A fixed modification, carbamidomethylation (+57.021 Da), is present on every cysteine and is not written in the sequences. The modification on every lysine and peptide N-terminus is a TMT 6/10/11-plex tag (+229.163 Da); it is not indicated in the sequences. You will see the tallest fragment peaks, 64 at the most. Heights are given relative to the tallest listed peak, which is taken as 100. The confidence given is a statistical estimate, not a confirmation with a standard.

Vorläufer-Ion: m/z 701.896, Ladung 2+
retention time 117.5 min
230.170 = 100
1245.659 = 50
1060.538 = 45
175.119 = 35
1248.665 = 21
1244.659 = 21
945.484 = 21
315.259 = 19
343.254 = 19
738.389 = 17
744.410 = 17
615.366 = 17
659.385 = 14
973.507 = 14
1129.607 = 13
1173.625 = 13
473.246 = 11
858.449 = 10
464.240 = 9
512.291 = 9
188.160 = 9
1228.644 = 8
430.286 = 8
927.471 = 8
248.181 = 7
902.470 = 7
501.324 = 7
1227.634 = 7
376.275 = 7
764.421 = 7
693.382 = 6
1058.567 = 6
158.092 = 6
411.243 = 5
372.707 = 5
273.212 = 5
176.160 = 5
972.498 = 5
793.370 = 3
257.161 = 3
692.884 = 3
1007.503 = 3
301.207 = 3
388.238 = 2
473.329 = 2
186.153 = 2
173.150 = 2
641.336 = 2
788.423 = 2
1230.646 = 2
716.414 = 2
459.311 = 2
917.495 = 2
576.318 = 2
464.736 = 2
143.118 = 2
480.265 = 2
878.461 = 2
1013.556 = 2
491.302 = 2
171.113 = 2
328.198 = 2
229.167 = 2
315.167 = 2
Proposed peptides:
1. ISANENSLAVR (prob. 99%)
Theoretical neutral mass: 1401.7779 Da | Backbone bonds with an ion: 10 of 10 | Taxon: Homo sapiens | Measured neutral mass: 1401.777 Da | Order taken from the database: none
Annotation: [(175.119, "y_1+"), (659.385, "y_6+"), (788.423, "y_7+"), (902.470, "y_8+"), (973.507, "y_9+"), (1060.538, "y_10+"), (343.254, "b_1+"), (430.286, "b_2+"), (501.324, "b_3+"), (615.366, "b_4+"), (744.410, "b_5+"), (858.449, "b_6+"), (945.484, "b_7+"), (1058.567, "b_8+"), (1129.607, "b_9+"), (158.092, "y_1-NH3+"), (257.161, "y_2-NH3+"), (328.198, "y_3-NH3+"), (927.471, "b_7-H2O+"), (315.259, "a_1+"), (473.329, "a_3+"), (716.414, "a_5+"), (917.495, "a_7+"), (692.884, "parent-H2O++"), (693.382, "parent-NH3++"), (143.118, "internal AV-CO"), (171.113, "internal AV"), (315.167, "internal NSL"), (230.170, "whole tag")]

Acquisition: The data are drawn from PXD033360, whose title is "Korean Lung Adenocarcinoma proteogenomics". Sample species: Homo sapiens. The sample: material: lung tissue; clinical group: never-smoker lung adenocarcinoma without EGFR or ALK alteration; extract: tryptic peptides, high-pH reversed-phase fraction, global proteome; fraction: 14. The enzyme used for digestion was trypsin. How were the spectra acquired? On Q Exactive, using HCD.